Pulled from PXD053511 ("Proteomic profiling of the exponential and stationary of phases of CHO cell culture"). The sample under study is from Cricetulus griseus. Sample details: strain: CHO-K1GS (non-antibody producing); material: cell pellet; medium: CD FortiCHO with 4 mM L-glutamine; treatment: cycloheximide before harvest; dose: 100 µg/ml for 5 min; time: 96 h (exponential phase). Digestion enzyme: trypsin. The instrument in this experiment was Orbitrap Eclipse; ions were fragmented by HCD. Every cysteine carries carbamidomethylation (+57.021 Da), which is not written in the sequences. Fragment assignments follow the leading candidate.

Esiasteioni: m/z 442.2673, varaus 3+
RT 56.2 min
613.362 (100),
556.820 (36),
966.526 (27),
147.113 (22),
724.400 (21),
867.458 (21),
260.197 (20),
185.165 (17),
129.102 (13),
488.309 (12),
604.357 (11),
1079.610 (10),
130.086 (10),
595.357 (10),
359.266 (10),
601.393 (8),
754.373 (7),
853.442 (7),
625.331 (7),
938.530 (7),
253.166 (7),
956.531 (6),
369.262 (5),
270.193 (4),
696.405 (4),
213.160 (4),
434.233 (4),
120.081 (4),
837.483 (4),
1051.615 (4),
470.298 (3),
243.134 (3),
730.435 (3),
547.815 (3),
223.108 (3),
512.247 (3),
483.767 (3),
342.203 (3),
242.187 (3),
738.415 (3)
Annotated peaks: {"y1": 147.113, "y2": 260.197, "y3": 359.266, "y4": 488.309, "y5": 601.393, "y6": 730.435, "y8": 956.531, "y9(2+)": 556.820, "y10(2+)": 613.362, "b2": 213.160, "b3": 369.262, "b5": 595.357, "b6": 724.400, "b7": 837.483, "b8": 966.526, "b8(2+)": 483.767, "y1-H2O": 129.102, "y1-NH3": 130.086, "y2-H2O": 242.187, "y4-H2O": 470.298, "y9-H2O(2+)": 547.815, "y10-H2O(2+)": 604.357, "a2": 185.165, "a6": 696.405, "a8": 938.530, "int. EL": 243.134, "int. LR": 270.193, "int. LEV": 342.203, "int. RPEE": 512.247}
Hits:
#1 VLRPEELEVLK: 99%
PTMs: none
Molecular formula: C60H105N15O18
Theoretical neutral mass: 1323.7762 Da
Share of listed intensity explained: 83%
Backbone bonds with an ion: 9 of 10
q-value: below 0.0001
Observed mass: 1323.780 Da